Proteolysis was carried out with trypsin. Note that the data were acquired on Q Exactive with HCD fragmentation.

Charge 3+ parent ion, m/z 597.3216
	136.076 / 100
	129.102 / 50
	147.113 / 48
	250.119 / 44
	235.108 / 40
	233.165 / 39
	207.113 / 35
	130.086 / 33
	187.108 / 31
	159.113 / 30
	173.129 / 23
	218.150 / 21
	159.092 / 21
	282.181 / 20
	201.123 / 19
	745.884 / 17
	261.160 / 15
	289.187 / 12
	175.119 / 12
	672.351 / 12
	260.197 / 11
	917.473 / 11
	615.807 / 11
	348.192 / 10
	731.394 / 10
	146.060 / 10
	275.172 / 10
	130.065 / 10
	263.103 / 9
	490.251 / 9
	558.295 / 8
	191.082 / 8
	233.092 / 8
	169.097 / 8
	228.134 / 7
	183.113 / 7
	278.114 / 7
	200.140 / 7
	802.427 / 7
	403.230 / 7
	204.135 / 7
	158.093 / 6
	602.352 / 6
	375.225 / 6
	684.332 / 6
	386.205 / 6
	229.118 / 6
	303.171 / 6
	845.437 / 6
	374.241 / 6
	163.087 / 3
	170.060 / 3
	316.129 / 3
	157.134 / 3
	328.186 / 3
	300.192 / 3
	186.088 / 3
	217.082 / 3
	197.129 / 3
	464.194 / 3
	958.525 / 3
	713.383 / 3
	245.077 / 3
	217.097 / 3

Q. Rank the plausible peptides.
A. VSLFIDADREQINAAK
Assignment confidence: 0.99

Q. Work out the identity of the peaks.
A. 129.102 [y1-H2O], 130.086 [y1-NH3], 147.113 [y1], 159.113 [a2], 169.097 [b2-H2O], 187.108 [b2], 200.140 [y2-H2O], 201.123 [y2-NH3], 218.150 [y2], 282.181 [b3-H2O], 289.187 [y3], 300.192 [b3], 386.205 [y4-NH3], 403.230 [y4], 558.295 [y10(2+)], 615.807 [y11(2+)], 672.351 [y12(2+)], 745.884 [y13(2+)], 802.427 [y14(2+)]
Probable co-eluting peptide: YALNQIDDIK (2+), giving 235.108 [b2], 260.197 [y2], 348.192 [b3], 375.225 [y3], 490.251 [y4], 731.394 [y6], 845.437 [y7], 958.525 [y8]